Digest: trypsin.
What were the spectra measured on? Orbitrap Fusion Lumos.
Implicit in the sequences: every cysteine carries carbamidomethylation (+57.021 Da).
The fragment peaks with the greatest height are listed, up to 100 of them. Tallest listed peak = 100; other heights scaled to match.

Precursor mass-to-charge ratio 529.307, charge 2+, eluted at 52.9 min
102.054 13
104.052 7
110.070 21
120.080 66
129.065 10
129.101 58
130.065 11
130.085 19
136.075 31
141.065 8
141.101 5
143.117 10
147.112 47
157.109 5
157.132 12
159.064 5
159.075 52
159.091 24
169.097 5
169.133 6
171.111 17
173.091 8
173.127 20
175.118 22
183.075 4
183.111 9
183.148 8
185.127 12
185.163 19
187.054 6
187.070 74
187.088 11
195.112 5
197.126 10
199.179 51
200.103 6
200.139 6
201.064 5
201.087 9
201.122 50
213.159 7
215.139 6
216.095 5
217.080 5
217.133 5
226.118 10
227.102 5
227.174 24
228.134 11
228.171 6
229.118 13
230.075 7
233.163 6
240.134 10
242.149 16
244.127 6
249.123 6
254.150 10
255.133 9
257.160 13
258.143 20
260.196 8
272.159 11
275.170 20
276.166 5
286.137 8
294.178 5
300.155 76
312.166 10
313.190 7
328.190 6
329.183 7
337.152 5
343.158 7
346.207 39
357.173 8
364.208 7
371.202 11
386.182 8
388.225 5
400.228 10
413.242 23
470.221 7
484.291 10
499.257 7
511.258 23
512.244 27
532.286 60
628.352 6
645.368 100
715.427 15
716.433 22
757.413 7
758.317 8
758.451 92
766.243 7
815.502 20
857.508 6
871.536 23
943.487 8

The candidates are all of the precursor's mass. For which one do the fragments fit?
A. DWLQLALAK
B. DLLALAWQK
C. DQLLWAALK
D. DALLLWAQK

D
Match counts for b and y ions: 1 for A, 6 for B, 3 for C and 10 for D.

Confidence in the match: 99%
Marked peaks: 147.112: y(1) +K | 275.170: y(2) +Q | 346.207: y(3) +A | 532.286: y(4) +W | 645.368: y(5) +L | 758.451: y(6) +L | 871.536: y(7) +L | 187.070: b(2) +DA | 300.155: b(3) +L | 413.242: b(4) +L | 129.101: y(1)-18 | 130.085: y(1)-17 | 257.160: y(2)-18 | 258.143: y(2)-17 | 329.183: y(3)-17 | 159.075: a(2) | 272.159: a(3) | 157.132: int. AL-28 | 185.127: int. AL | 199.179: int. LL-28 | 200.103: int. AQ | 227.174: int. LL | 386.182: int. WAQ | 484.291: int. LLWA | 159.091: immonium W